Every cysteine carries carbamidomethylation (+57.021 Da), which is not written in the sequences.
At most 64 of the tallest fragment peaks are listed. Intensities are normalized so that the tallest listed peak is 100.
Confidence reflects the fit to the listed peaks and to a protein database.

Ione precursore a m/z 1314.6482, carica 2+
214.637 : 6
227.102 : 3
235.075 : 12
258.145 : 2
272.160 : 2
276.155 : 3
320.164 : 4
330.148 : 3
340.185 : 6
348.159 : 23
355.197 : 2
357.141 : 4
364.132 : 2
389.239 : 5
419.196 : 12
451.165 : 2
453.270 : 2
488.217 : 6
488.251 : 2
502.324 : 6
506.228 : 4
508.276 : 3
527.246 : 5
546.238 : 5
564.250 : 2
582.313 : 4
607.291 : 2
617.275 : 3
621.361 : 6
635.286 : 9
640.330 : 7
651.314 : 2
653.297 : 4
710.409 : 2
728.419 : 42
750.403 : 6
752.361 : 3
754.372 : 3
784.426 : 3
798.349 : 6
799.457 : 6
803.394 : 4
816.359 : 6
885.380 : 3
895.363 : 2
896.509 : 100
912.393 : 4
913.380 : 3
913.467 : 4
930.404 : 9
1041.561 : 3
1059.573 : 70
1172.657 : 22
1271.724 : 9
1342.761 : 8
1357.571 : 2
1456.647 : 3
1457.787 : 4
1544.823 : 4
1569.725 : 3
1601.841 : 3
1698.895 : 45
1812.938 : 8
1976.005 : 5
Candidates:
1. M[+15.9949]SIASFYNPGSDAVIYPAPELLEK (weak, 50%)
2. M[+15.9949]SLASFYNPGSDAVIYPAPELLEK (weak, 50%)
Leucine and isoleucine cannot be told apart here.
Precursor neutral mass: 2627.282 Da
Peak labels (first sequence): 276.155 y2 | 389.239 y3 | 502.324 y4 | 728.419 y6 | 799.457 y7 | 896.509 y8 | 1059.573 y9 | 1172.657 y10 | 1271.724 y11 | 1342.761 y12 | 1457.787 y13 | 1544.823 y14 | 1601.841 y15 | 1698.895 y16 | 1812.938 y17 | 1976.005 y18 | 235.075 b2 | 348.159 b3 | 419.196 b4 | 506.228 b5 | 653.297 b6 | 816.359 b7 | 930.404 b8 | 1357.571 b13 | 1456.647 b14 | 1569.725 b15 | 258.145 y2-H2O | 710.409 y6-H2O | 1041.561 y9-H2O | 330.148 b3-H2O | 355.197 b4-CH4SO | 488.217 b5-H2O | 635.286 b6-H2O | 752.361 b7-CH4SO | 798.349 b7-H2O | 912.393 b8-H2O | 913.380 b8-NH3 | 320.164 a3 | 227.102 int(PE) | 272.160 int(SIA) | 340.185 int(PEL) | 357.141 int(PGSD) | 453.270 int(PELL) | 508.276 int(PAPEL) | 527.246 int(PGSDAV) | 582.313 int(PELLE) | 621.361 int(PAPELL)

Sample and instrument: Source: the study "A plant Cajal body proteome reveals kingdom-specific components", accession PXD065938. Source organism: Nicotiana benthamiana. The sample: material: leaf; extract: streptavidin-enriched biotinylated proteins; treatment: biotin labelling; method: Q Exactive HF, top7; pooled peak list. Cleavage enzyme: trypsin. Note that fragments of known charge are reported as if singly charged.